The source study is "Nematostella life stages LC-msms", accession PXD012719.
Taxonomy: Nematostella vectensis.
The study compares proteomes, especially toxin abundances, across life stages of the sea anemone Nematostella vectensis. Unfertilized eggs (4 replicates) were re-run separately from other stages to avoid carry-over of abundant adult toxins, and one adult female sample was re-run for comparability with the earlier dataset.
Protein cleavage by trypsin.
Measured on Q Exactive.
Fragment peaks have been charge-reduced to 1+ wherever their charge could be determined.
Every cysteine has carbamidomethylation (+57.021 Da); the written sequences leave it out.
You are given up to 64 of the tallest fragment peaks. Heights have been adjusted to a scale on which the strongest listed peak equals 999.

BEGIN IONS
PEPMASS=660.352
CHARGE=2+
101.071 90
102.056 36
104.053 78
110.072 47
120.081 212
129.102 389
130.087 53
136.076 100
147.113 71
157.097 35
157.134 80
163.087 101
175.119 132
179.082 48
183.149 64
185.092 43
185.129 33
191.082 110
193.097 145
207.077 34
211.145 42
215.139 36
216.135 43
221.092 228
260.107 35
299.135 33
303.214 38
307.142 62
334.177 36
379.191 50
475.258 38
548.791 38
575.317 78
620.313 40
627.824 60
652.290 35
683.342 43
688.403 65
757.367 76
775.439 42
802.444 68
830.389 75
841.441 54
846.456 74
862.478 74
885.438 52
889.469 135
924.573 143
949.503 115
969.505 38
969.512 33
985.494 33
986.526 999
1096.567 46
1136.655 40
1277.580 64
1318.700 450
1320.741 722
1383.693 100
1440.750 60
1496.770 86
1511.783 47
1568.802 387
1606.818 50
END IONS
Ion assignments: 147.11 is y1 +K | 575.32 is y5 | 688.40 is y6 +L | 802.44 is y7 +N | 889.47 is y8 +S | 986.53 is y9 +P | 221.09 is b2 +GY | 334.18 is b3 +I | 129.10 is y1-18 | 130.09 is y1-17 | 969.51 is y9-17 | 193.10 is a2 | 299.14 is internal PSN | 136.08 is imm(Y)
First choice: GYIPSNLSNNIK
Confidence: high, 99%
Close rivals: none in contention
Formula: C58H94N16O19 | Theoretical neutral mass: 1318.6881 Da | Bonds covered: 7 of 11 | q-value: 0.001 | Protein: Glucuronosyltransferase (NEMVEDRAFT_v1g111143, A7SAP9) | Location: 197-208 | Species: Nematostella vectensis | Precursor neutral mass: 1318.689 Da | Order not fixed by the main ion series: G1-Y2, S8-I11